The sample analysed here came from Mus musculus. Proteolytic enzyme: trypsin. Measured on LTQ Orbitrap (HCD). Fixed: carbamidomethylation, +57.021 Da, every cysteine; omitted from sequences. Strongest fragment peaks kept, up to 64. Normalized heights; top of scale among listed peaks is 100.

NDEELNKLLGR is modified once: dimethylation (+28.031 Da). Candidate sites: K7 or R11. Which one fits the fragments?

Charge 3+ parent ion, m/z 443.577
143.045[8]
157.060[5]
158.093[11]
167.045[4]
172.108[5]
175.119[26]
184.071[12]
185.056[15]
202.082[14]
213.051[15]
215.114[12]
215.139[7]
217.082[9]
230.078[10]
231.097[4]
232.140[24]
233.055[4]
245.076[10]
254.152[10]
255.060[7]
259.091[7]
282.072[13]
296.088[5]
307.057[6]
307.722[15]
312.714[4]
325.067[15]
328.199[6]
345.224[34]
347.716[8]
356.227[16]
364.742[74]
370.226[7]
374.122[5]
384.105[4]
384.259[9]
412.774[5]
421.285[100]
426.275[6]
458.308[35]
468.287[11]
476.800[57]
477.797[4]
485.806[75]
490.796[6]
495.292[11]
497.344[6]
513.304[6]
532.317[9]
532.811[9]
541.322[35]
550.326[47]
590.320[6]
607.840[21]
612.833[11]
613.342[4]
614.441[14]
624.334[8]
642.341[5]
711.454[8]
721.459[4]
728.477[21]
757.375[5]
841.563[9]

Putting the modification on K7 matches y1 at 175.119, y3 at 345.224 and y4 at 458.308; putting it on R11 does not. It sits on K7: NDEELNK[+28.0313]LLGR.

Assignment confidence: 0.90
Peaks accounted for:
- y1, 175.119
- y2, 232.140
- y3, 345.224
- y4, 458.308
- y5 2+, 307.722
- y6, 728.477
- y6 2+, 364.742
- y7, 841.563
- y7 2+, 421.285
- y8 2+, 485.806
- y9 2+, 550.326
- y10 2+, 607.840
- b2, 230.078
- y1-NH3, 158.093
- y2-NH3, 215.114
- y3-NH3, 328.199
- y6-NH3, 711.454
- y6-NH3 2+, 356.227
- y7-NH3 2+, 412.774
- y8-H2O 2+, 476.800
- y9-H2O 2+, 541.322
- b2-NH3, 213.051
- a2, 202.082
- internal-DE-CO, 217.082
- internal-EE-CO, 231.097
- internal-DE, 245.076
- internal-EE, 259.091
- internal-DEE, 374.122
- internal-LNK[+28.0313], 384.259
- internal-LNK[+28.0313]L, 497.344
- internal-ELNK[+28.0313], 513.304